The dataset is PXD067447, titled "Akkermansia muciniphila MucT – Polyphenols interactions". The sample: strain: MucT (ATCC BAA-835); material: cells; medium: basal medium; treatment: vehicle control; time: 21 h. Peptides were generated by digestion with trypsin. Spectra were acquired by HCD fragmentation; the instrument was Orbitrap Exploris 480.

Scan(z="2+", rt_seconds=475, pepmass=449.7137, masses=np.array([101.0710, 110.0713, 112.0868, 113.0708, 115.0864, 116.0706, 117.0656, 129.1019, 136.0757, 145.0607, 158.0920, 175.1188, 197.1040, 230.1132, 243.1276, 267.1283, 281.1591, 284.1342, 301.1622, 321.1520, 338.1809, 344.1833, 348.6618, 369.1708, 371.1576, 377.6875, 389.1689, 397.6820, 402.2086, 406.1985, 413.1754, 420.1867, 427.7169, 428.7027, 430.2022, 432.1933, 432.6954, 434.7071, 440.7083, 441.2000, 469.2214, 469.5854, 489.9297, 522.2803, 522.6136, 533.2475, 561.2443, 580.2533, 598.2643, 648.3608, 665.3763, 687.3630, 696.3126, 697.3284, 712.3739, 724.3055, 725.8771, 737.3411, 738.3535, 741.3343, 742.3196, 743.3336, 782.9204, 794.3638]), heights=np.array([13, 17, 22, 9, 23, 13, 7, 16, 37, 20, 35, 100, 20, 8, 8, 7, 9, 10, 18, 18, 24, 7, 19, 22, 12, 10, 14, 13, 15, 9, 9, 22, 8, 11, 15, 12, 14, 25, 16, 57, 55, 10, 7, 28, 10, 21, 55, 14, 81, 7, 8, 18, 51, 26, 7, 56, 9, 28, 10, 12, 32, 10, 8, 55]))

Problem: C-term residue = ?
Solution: R = arginine.

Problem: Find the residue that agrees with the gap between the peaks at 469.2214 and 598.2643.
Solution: With a residue mass of 129.0426, glutamate (E) matches the gap of 129.0429.

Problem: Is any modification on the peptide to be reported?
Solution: No, nothing to report.

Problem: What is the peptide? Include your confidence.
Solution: SGREMYR
P(correct): 99%
Competing matches: none found

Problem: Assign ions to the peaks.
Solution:
y1 175.1188
y4 598.2643
precursor-NH3++ 441.2000
b6 724.3055
y3 469.2214
b5 561.2443
y6-NH3 794.3638
a6 696.3126
immonium Y 136.0757
y1-NH3 158.0920
y5-NH3 737.3411
y2 338.1809
immonium R-NH3 112.0868
y5-NH3++ 369.1708
a5 533.2475
b2 145.0607
y2-NH3 321.1520
b3 301.1622
precursor-H2O++ 440.7083
a4 402.2086
b4 430.2022
y4-H2O 580.2533
y6-NH3++ 397.6820
y5++ 377.6875
b3-NH3 284.1342
y6++ 406.1985
b4-NH3 413.1754
a2 117.0656